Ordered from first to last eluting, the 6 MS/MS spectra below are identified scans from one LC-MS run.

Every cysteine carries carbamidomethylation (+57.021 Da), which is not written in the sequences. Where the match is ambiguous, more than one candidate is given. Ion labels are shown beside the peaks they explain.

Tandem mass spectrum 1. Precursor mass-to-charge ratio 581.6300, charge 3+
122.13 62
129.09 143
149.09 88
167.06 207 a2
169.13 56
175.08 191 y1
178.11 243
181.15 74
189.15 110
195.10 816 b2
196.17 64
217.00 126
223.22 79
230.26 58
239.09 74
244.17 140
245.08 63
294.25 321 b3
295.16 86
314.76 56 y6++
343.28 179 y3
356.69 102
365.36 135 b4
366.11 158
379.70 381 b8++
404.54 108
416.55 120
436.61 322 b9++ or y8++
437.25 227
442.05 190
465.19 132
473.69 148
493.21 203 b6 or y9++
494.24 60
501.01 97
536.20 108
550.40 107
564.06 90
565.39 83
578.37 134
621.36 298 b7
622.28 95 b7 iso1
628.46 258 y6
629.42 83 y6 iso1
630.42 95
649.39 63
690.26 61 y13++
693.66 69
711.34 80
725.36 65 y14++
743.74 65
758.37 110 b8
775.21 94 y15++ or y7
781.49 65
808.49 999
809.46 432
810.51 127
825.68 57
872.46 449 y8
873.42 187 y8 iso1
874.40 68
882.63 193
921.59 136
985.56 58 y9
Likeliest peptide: GHVAGAQHIPM[Oxidation]GEVPAR
Reliability: confident, 99%

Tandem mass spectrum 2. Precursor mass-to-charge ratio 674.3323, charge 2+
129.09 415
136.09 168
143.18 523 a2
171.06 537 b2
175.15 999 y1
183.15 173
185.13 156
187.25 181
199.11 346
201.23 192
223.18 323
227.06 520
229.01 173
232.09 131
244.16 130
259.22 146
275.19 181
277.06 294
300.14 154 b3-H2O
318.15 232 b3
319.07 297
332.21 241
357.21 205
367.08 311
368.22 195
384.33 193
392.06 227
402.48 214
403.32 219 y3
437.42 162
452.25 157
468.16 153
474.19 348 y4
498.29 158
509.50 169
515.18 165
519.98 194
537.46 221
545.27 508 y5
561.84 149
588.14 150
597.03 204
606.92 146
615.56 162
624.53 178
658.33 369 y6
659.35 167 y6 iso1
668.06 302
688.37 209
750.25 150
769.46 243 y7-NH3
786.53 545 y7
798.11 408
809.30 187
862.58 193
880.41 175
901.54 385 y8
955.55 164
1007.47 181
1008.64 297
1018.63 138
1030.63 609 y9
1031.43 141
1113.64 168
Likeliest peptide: AVM[Oxidation]EDQLAAVER
Reliability: confident, 99%

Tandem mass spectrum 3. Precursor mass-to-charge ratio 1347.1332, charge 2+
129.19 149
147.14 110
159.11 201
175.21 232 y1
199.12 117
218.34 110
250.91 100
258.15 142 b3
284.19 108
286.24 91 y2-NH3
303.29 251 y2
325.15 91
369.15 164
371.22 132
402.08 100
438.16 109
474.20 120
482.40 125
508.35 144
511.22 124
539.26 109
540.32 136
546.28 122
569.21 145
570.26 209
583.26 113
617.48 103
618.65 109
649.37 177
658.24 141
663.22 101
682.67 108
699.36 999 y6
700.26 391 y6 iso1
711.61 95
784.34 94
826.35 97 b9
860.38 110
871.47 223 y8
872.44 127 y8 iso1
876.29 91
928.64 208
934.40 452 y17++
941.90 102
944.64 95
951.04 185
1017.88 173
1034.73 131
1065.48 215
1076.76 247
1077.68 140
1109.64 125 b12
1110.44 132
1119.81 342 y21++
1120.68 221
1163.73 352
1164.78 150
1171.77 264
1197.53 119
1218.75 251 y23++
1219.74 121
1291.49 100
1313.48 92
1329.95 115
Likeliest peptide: SAVPTPEGSPDAGAVWHYGDPLGEQR
Reliability: probable, 90%

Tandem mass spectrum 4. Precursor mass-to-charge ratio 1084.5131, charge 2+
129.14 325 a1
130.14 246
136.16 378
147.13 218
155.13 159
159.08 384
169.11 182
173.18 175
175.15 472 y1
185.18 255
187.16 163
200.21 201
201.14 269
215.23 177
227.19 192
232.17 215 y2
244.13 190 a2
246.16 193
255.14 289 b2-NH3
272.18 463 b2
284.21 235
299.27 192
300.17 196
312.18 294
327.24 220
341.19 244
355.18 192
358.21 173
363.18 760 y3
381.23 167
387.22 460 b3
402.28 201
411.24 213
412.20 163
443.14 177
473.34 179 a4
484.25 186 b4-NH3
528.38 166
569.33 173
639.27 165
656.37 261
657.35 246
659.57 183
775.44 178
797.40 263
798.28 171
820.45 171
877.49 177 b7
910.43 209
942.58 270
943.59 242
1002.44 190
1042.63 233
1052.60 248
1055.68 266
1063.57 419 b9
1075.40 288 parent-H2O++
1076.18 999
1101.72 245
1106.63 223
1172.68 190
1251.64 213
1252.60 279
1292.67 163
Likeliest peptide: RDDNFQTSVPGVFVAGDMGR
Reliability: probable, 90%

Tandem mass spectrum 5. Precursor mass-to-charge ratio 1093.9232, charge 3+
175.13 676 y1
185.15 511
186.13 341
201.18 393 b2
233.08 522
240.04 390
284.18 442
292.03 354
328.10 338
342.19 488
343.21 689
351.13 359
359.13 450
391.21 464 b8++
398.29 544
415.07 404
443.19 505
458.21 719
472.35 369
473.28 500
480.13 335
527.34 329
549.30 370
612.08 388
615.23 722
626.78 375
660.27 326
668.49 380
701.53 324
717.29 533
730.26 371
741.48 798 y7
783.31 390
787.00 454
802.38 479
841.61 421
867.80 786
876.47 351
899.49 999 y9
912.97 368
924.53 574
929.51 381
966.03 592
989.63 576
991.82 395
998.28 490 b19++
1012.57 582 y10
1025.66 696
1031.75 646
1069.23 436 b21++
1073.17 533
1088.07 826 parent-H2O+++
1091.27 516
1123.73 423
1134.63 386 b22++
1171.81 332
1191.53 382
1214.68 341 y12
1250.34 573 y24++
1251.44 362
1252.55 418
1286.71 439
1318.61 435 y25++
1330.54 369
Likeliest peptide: LSTLATGHTGIRPQTAELM[Oxidation]AAMLSAGITPVVR
Reliability: probable, 85%
Other possibilities: LSTLATGHTGIRPQTAELMAAM[Oxidation]LSAGITPVVR (unlikely, 5%)
The doubt is over which residue is modified.

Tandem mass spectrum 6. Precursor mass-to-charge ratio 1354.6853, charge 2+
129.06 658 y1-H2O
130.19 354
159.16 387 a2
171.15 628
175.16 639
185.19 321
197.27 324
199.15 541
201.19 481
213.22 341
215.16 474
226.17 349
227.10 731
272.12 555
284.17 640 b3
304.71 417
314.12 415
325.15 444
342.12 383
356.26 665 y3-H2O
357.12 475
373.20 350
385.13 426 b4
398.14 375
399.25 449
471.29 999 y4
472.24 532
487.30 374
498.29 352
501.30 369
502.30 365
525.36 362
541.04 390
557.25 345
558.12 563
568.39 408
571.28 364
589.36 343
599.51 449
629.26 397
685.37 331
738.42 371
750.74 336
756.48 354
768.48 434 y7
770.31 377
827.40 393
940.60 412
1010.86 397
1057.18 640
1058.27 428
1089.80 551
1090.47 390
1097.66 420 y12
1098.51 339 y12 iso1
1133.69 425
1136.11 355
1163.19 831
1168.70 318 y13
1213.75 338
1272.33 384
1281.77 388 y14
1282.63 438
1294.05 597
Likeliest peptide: GEPTPEEMAALMAVLASAGGGPAEPVKK
Reliability: probable, 90%

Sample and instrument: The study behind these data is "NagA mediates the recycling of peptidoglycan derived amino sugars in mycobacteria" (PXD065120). The sample was prepared from Mycolicibacterium smegmatis. Protein cleavage by trypsin. Instrument of acquisition: Orbitrap Fusion. Fragment tolerance: 0.5 m/z.